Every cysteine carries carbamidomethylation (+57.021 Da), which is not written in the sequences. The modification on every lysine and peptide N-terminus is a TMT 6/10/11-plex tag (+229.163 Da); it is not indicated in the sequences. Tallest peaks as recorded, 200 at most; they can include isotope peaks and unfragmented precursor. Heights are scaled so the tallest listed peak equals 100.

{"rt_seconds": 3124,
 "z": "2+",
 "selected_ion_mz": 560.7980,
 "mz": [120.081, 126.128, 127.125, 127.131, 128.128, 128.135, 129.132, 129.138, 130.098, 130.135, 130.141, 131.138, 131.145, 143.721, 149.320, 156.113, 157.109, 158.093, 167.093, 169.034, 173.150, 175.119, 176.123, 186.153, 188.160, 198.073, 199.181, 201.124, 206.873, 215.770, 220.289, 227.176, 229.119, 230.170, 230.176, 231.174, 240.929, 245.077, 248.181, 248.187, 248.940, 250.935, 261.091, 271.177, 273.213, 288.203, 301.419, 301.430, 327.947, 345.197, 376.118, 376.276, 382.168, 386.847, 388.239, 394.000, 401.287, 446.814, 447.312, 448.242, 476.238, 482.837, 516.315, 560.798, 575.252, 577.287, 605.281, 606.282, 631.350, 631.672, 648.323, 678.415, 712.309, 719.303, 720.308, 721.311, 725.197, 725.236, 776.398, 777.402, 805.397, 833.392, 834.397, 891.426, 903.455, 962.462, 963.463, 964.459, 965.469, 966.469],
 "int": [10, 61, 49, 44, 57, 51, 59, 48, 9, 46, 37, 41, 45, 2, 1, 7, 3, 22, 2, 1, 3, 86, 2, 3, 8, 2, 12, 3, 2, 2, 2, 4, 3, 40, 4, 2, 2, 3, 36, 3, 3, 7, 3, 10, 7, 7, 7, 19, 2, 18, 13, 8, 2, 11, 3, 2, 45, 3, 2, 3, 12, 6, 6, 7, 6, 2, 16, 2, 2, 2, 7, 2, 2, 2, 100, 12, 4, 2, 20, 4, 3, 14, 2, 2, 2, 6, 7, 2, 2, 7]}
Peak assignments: b(4) = 720.31, y(1) = 175.12, tag reporter = 126.13, tag reporter = 129.13, tag reporter = 128.13, tag reporter = 128.14, tag reporter = 127.13, tag reporter = 129.14, tag reporter = 130.14, tag reporter = 131.15, y(3) = 401.29, tag reporter = 127.13, tag reporter = 131.14, whole tag = 230.17, tag reporter = 130.14, y(1)-NH3 = 158.09, y(6) = 776.40, b(1) = 345.20, b(3) = 605.28, b(5) = 833.39, int(MED) = 376.12, b(4) M+1 = 721.31, b(2) = 476.24, int(LL-CO) = 199.18, y(2)-NH3 = 271.18, precursor^2 = 560.80, y(2) = 288.20, y(4) = 516.32, int(LL) = 227.18, y(6) M+1 = 777.40, int(DL-CO) = 201.12, int(ME) = 261.09, y(1)-H2O = 157.11, a(5) = 805.40, int(DL) = 229.12, int(ED) = 245.08, a(2) = 448.24, whole tag M+1 = 231.17, y(1) M+1 = 176.12, a(3) = 577.29, b(3) M+1 = 606.28, b(5) M+1 = 834.40
Candidate: DMEDLLR (0.99)
PTMs: only the fixed ones; Chemical formula: C44[13C]4H82N11[15N]O16S; Matched intensity: 81%; Bond coverage: 6 of 6; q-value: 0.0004; Protein's organism: Mus musculus; Measured neutral mass: 1119.581 Da; Order not shown by the fragments: none

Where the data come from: Sample source (organism): Mus musculus. Sample details: run type: fraction series; material: hippocampus; time: 12 months of age; extract: RIPA-insoluble fraction (8 M urea, 2% SDS); tmt mix: wild type and N40K transgenic; fraction: 34. Digestion of the proteins employed trypsin. Data were collected with HCD fragmentation on Q Exactive HF.